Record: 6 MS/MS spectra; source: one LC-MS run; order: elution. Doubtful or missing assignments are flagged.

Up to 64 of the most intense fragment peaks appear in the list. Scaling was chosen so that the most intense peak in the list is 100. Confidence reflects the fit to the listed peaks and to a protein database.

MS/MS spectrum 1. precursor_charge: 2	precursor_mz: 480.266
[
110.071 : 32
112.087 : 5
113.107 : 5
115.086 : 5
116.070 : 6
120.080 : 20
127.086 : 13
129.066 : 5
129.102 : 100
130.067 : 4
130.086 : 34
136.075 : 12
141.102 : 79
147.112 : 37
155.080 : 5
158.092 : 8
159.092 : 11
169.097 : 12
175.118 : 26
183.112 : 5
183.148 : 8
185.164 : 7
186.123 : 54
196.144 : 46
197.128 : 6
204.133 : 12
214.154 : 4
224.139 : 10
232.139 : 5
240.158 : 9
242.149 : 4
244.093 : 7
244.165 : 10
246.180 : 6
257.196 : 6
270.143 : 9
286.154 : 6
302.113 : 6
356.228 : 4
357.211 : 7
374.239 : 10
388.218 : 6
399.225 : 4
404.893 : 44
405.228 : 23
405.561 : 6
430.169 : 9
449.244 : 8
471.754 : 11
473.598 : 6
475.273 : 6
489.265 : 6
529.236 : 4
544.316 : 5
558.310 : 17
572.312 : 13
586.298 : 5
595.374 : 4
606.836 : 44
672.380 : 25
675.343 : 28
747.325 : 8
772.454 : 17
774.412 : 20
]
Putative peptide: [+57.0215]-KVWDQVK [50%]; K[+57.0215]VWDQVK [40%]
These differ only in where the modification sits.
Precursor neutral mass: 958.517 Da
Assigned peaks under the best match: y1-H2O (129.10) | y1-NH3 (130.09) | y1 (147.11) | imm(W) (159.09) | b1 (186.12) | y2 (246.18) | a2 (257.20) | y3-H2O (356.23) | y3-NH3 (357.21) | y3 (374.24) | int WDQ (430.17) | parent-NH3^2 (471.75) | y4 (489.27) | int VWDQ (529.24) | b4 (586.30) | y5 (675.34) | y6 (774.41)

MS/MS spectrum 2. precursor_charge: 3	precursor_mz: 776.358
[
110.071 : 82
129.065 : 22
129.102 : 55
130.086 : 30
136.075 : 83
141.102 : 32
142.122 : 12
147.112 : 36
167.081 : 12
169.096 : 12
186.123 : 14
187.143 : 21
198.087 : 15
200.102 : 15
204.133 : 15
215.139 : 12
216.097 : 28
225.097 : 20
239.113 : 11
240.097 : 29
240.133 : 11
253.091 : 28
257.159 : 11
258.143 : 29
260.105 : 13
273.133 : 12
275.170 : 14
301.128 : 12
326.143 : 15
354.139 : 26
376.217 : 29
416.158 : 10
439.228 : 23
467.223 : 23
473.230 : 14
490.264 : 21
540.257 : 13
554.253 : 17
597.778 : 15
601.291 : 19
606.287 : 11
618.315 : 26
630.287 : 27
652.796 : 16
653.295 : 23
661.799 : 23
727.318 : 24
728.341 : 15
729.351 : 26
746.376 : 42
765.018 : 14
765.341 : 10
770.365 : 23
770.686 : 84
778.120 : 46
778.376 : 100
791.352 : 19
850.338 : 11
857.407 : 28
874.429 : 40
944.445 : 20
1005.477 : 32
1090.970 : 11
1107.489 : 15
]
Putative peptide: ITDHYK[+57.0215]EYSQMQQQNTQK [55%]; ITDHYKE[+57.0215]YSQMQQQNTQK [20%]; another sequence or form [25%]
These differ only in where the modification sits.
Precursor neutral mass: 2326.052 Da
Assigned peaks under the best match: imm(H) (110.07) | y1-H2O (129.10) | y1-NH3 (130.09) | imm(Y) (136.08) | y1 (147.11) | a2 (187.14) | int SQ-H2O (198.09) | b2 (215.14) | int SQ (216.10) | int DH-CO (225.10) | int DH (253.09) | y2-H2O (257.16) | y2-NH3 (258.14) | int QM (260.11) | int HY-CO (273.13) | y2 (275.17) | int HY (301.13) | int TDH (354.14) | y3 (376.22) | int DHY (416.16) | a4 (439.23) | b4 (467.22) | y4-NH3 (473.23) | y4 (490.26) | b8^2 (554.25) | b9^2 (597.78) | y5-NH3 (601.29) | y5 (618.32) | b5 (630.29) | b10-H2O^2 (652.80) | b10-NH3^2 (653.30) | b10^2 (661.80) | b11^2 (727.32) | y6-NH3 (729.35) | y6 (746.38) | parent-H2O^3 (770.37) | parent-NH3^3 (770.69) | b12^2 (791.35) | y7-NH3 (857.41) | y7 (874.43) | b7 (944.45) | y8 (1005.48) | b17^2 (1090.97) | b8 (1107.49)

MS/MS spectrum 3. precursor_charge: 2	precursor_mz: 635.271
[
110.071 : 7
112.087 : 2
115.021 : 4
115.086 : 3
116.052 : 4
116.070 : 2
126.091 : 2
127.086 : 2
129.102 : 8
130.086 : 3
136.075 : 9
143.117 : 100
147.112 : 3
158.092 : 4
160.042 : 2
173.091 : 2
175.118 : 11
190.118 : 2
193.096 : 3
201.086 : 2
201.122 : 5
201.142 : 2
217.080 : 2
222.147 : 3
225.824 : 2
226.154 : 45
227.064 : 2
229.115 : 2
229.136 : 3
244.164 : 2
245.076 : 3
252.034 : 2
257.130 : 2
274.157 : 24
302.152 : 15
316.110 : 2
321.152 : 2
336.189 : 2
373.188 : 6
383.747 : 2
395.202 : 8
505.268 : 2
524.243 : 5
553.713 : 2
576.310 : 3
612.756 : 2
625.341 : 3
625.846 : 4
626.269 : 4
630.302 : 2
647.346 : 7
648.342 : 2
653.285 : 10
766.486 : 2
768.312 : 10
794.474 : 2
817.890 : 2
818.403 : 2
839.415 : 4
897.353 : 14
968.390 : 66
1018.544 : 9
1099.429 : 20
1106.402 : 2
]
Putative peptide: [+57.0215]-LMAEDEEGYR [85%]; another sequence or form [15%]
Elemental formula: C52H80N14O21S
Matched intensity: 66%
Bonds covered: 8 of 9
Precursor neutral mass: 1268.527 Da
Assigned peaks: imm(R-NH3) (112.09) | imm(Y) (136.08) | a1 (143.12) | y1-NH3 (158.09) | int AE-CO (173.09) | y1 (175.12) | int AE (201.09) | int ED-CO (217.08) | int ED-H2O (227.06) | int ED (245.08) | a2 (274.16) | b2 (302.15) | int AED (316.11) | y2-NH3 (321.15) | b3 (373.19) | y3 (395.20) | y4 (524.24) | parent-H2O^2 (626.27) | y5 (653.29) | y6 (768.31) | y7 (897.35) | y8 (968.39) | y9 (1099.43)

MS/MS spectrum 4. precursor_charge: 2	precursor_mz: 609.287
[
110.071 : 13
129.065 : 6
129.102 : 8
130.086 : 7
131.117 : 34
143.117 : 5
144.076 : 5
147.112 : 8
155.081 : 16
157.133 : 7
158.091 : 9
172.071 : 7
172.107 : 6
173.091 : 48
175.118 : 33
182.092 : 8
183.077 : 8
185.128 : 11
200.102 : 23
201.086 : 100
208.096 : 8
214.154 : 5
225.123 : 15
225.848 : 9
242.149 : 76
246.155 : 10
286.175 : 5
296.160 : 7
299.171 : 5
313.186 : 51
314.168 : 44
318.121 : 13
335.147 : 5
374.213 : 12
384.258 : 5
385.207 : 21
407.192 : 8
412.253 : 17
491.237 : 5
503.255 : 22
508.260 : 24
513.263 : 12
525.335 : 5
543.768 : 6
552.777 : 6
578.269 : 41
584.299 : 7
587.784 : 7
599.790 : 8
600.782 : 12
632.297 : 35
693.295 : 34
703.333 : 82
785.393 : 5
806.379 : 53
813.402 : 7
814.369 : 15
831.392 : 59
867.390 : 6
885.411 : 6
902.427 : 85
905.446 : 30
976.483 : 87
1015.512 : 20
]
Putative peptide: not identified
Precursor neutral mass: 1216.559 Da

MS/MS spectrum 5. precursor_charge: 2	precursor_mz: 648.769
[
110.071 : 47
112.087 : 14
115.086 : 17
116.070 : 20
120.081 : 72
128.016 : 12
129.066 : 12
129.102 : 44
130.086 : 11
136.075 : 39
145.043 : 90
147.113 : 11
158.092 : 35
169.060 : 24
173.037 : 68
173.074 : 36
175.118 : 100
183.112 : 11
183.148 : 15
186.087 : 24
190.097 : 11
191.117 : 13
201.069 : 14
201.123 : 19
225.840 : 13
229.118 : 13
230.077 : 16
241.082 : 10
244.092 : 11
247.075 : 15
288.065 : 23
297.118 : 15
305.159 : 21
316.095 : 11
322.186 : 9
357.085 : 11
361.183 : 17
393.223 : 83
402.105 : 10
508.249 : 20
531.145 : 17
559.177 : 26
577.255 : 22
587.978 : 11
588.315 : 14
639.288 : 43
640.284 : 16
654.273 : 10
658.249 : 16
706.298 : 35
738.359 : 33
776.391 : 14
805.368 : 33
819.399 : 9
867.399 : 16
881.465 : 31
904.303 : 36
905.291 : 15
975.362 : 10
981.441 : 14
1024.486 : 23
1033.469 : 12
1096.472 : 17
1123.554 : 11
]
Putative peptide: no confident match
Precursor neutral mass: 1295.523 Da

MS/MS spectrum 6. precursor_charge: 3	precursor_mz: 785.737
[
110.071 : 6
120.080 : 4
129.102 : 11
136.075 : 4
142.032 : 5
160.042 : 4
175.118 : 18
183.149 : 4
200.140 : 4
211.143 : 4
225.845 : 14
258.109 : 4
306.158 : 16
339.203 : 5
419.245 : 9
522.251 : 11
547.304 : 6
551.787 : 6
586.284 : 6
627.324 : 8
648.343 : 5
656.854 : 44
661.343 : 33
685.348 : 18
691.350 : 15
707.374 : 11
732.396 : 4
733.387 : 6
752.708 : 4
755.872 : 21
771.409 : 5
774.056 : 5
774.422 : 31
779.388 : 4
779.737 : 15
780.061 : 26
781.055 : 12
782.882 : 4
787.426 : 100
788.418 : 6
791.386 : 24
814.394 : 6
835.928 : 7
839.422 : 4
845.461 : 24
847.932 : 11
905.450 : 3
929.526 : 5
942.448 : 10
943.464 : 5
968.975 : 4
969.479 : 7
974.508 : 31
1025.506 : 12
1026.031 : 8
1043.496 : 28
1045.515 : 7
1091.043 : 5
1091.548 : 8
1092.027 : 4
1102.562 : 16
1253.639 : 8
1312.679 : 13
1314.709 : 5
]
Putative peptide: AKQEEVEQTPLQEALNQLMR [99%]
Elemental formula: C99H167N29O35S
Matched intensity: 71%
Bonds covered: 15 of 19
Precursor neutral mass: 2354.189 Da
Assigned peaks: y1 (175.12) | int PL-CO (183.15) | b2 (200.14) | int PL (211.14) | int QE (258.11) | y2 (306.16) | int PLQ (339.20) | y3 (419.25) | b9^2 (522.25) | y4 (547.30) | y9^2 (551.79) | b5 (586.28) | b11^2 (627.32) | y11-NH3^2 (648.34) | y11^2 (656.85) | y5 (661.34) | b6 (685.35) | b12^2 (691.35) | y12^2 (707.37) | b13^2 (755.87) | y13^2 (771.41) | y6 (774.42) | parent-H2O^3 (779.74) | parent-NH3^3 (780.06) | b14-NH3^2 (782.88) | b14^2 (791.39) | b7 (814.39) | y14^2 (835.93) | b15-NH3^2 (839.42) | y7 (845.46) | b15^2 (847.93) | b8 (942.45) | b17^2 (968.98) | b17^2 isotope (969.48) | y8 (974.51) | b18^2 (1025.51) | b9 (1043.50) | b19^2 (1091.04) | b19^2 isotope (1091.55) | y9 (1102.56) | b11 (1253.64) | y11 (1312.68)

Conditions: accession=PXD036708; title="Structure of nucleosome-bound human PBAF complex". The sample analysed here came from Homo sapiens. Experimental condition: strain: Expi293F; material: purified recombinant PBAF complex bound to acetylated nucleosome; treatment: DSS cross-linking with ADP-BeF3. Proteolytic enzyme: trypsin. Mass spectrometer: Q Exactive. Fragmentation method: HCD.